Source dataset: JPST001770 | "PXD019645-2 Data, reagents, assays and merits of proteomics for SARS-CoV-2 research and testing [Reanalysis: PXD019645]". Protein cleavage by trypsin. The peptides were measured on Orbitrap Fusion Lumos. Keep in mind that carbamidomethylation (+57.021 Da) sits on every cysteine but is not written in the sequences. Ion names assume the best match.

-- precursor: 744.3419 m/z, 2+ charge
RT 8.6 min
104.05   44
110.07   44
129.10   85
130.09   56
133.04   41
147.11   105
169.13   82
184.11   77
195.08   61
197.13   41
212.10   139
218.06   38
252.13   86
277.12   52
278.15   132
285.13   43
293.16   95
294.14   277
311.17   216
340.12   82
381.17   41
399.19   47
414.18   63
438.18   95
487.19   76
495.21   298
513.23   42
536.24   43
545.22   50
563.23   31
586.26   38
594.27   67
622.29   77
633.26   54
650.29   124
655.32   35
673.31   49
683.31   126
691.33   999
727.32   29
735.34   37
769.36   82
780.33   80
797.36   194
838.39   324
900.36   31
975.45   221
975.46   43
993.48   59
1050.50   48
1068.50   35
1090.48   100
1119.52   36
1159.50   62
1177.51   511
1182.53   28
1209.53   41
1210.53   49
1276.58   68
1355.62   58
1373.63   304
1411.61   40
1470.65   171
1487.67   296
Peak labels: 147.11 is y1+ +K, 278.15 is y2+ +M, 438.18 is y3+ +C, 495.21 is y4+ +G, 594.27 is y5+ +V, 691.33 is y6+ +P, 838.39 is y7+ +F, 975.45 is y8+ +H, 1090.48 is y9+ +D, 1177.51 is y10+ +S, 1276.58 is y11+ +V, 1373.63 is y12+ +P, 212.10 is b2+ +NP, 311.17 is b3+ +V, 513.23 is b5+ +SD, 650.29 is b6+ +H, 797.36 is b7+ +F, 399.19 is b7++, 993.48 is b9+ +PV, 1050.50 is b10+ +G, 1210.53 is b11+ +C, 129.10 is y1-H2O+, 130.09 is y1-NH3+, 1159.50 is y10-H2O+, 1355.62 is y12-H2O+, 195.08 is b2-NH3+, 293.16 is b3-H2O+, 294.14 is b3-NH3+, 381.17 is b4-NH3+, 633.26 is b6-NH3+, 780.33 is b7-NH3+, 975.46 is b9-H2O+, 184.11 is a2+, 622.29 is a6+, 769.36 is a7+, 1182.53 is a11+, 735.34 is prec-H2O++, 1487.67 is prec+, 169.13 is internal-PV-CO, 197.13 is internal-PV, 218.06 is internal-GC, 285.13 is internal-HF, 340.12 is internal-SDH, 414.18 is internal-PVGC, 487.19 is internal-SDHF, 536.24 is internal-PVSDH, 545.22 is internal-PVGCM, 683.31 is internal-PVSDHF, 104.05 is imm(M), 110.07 is imm(H), 133.04 is imm(C(cam))
Possible peptides:
- NPVSDHFPVGCMK (99%)
Modifications: only the fixed ones | Calculated monoisotopic mass: 1486.6697 Da | Precursor mass error: -0.3 ppm | Intensity explained: 91% | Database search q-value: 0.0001 | Neutral mass: 1486.669 Da | Residues the ladder does not order: none